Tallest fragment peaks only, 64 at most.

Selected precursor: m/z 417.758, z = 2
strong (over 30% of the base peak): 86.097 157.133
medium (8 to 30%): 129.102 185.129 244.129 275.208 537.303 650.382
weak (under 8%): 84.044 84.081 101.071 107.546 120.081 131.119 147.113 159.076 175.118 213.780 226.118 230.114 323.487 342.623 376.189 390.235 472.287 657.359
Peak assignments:
147.113,y1
275.208,y2
390.235,y3
537.303,y4
650.382,y5
185.129,b2
129.102,y1-H2O
157.133,a2
244.129,DK internal
376.189,IFD internal
84.081,imm. K-NH3
86.097,imm. L/I
120.081,imm. F
Leading candidate: AIIFDKK
Certainty: 99%
Formula: C40H67N9O10; Share of listed intensity explained: 86%; From protein: Glycerol kinase GlpK (glpK, A0ACD4B1M4); Observed mass: 833.501 Da

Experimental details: The biological material was derived from Microbacterium sp. Recorded for this sample: strain: Viu2A. The peptides result from digestion with trypsin. Recorded on Q Exactive HF.